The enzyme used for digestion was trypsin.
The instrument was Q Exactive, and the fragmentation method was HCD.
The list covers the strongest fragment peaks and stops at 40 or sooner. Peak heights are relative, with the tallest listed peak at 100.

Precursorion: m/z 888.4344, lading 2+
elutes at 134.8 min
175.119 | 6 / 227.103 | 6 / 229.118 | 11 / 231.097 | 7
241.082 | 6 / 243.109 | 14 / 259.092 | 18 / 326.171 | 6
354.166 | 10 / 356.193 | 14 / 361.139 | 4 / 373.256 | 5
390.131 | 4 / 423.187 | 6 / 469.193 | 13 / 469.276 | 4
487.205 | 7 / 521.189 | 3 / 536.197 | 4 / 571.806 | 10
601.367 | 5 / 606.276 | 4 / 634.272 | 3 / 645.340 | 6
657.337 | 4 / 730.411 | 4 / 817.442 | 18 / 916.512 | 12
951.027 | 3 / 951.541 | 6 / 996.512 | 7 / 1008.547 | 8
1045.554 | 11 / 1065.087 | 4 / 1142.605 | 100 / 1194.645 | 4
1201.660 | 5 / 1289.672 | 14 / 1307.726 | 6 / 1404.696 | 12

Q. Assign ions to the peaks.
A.
y1: 175.119
int(PE): 227.103
int(LD): 229.118
a2: 231.097
b2-H2O: 241.082
b2: 259.092
int(PEV): 326.171
b3-H2O: 354.166
y3: 373.256
b4-H2O: 469.193
b4: 487.205
y10++: 571.806
y5: 601.367
a5: 606.276
b5: 634.272
y11++: 645.340
y6: 730.411
y7: 817.442
y8: 916.512
y9: 1045.554
y10: 1142.605
y11: 1289.672
y12: 1404.696

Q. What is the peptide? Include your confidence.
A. EELDFPEVSELDVVR
P(correct): 99%

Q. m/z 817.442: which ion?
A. m/z 817.442 represents y7, namely the last 7 residues (SELDVVR), charge 1+.

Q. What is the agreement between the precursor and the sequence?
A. Taking 888.4385 as the calculated m/z, the error equals -4.7 ppm.

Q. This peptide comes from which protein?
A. Probable glycine dehydrogenase (decarboxylating) subunit 2 (gcvPB, O67740), residues 38 to 52.

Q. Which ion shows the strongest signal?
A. The peak at m/z 1142.605 comes from y10, that is, the last 10 residues (PEVSELDVVR), charge 1+.